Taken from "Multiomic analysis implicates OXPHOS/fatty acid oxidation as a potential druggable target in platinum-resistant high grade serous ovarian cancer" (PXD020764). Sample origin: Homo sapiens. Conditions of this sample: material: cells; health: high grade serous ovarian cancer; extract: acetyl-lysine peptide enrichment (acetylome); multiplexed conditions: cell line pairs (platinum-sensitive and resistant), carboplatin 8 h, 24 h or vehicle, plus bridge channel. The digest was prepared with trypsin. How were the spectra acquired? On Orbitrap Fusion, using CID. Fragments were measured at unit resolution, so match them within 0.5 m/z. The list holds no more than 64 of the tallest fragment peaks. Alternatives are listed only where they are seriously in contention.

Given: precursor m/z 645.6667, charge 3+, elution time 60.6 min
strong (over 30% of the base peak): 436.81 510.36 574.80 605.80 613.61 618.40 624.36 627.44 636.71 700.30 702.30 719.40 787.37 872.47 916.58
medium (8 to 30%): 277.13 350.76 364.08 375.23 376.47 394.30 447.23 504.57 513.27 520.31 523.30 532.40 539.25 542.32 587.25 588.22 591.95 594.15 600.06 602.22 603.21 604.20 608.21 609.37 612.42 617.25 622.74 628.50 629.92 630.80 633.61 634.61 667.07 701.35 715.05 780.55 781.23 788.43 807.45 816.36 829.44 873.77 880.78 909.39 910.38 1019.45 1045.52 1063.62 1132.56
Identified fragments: 375.23: y(3) +AER, 700.30: y(6) +PEV, 350.76: y(6) 2+, 787.37: y(7) +S, 394.30: y(7) 2+, 916.58: y(8) +E, 1063.62: y(9) +F, 532.40: y(9) 2+, 617.25: y(10) 2+ +K(+42.01), 447.23: b(2) +(+229.16)-GC(+57.02), 702.30: b(5) +GVV, 872.47: b(6) +K(+42.01), 436.81: b(6) 2+, 1019.45: b(7) +F, 510.36: b(7) 2+, 574.80: b(8) 2+ +E, 618.40: b(9) 2+ +S, 781.23: b(12) 2+ +PEV, 880.78: b(14) 2+ +AE, 603.21: y(5) or b(4), 667.07: y(11) 2+ or b(10) 2+, 701.35: y(6) isotope, 788.43: y(7) isotope
Putative peptide: (+229.16)-GC(+57.02)GVVK(+42.01)FESPEVAER
Match probability: 0.99
Mods: a TMT 6/10/11-plex tag on the N-terminus, carbamidomethylation on C2 and acetylation on K6; Precursor error: +0.6 ppm; Intensity explained: 52%; Cleavages seen: 8 of 14; Neutral mass: 1933.978 Da